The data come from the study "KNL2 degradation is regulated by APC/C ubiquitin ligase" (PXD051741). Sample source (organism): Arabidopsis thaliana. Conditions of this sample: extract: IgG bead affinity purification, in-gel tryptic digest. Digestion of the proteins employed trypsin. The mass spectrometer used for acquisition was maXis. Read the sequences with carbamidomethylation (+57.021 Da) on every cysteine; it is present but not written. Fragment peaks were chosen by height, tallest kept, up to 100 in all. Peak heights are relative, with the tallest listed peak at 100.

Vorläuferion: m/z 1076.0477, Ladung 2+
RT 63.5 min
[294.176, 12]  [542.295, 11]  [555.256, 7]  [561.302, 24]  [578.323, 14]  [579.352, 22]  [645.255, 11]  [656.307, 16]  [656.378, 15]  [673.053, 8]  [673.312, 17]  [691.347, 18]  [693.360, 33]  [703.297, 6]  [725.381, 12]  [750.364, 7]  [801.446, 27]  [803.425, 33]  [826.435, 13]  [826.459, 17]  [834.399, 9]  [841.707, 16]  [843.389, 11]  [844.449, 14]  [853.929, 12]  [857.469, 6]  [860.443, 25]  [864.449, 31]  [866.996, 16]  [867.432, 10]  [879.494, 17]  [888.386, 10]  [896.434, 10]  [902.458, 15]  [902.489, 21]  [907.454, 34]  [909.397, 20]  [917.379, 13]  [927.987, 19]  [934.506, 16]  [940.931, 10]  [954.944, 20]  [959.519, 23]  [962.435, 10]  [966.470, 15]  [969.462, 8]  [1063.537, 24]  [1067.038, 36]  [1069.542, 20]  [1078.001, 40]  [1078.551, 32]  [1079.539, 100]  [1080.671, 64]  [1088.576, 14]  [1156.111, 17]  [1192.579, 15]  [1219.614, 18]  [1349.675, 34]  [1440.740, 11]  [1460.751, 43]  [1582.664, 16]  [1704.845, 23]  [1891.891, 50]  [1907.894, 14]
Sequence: VTFVNELGVEEAGIDGGGIFK, probability 99%
Theoretical neutral mass: 2150.0895 Da
Mass error: -4.0 ppm
Matched intensity: 26%
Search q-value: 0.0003
Stretches of unproven order: V1-F3, E6-L7, A12-I14, G16-I19, F20-K21
Explained peaks:
y2: 294.176
b5: 561.302
y6: 578.323
b6-NH3: 673.312
y7: 693.360
b7: 803.425
b8: 860.443
y18++: 902.458
y10: 934.506
b9: 959.519
y11: 1063.537
parent-H2O++: 1067.038
b10: 1088.576
y12: 1192.579
b14-H2O: 1440.740
y17: 1704.845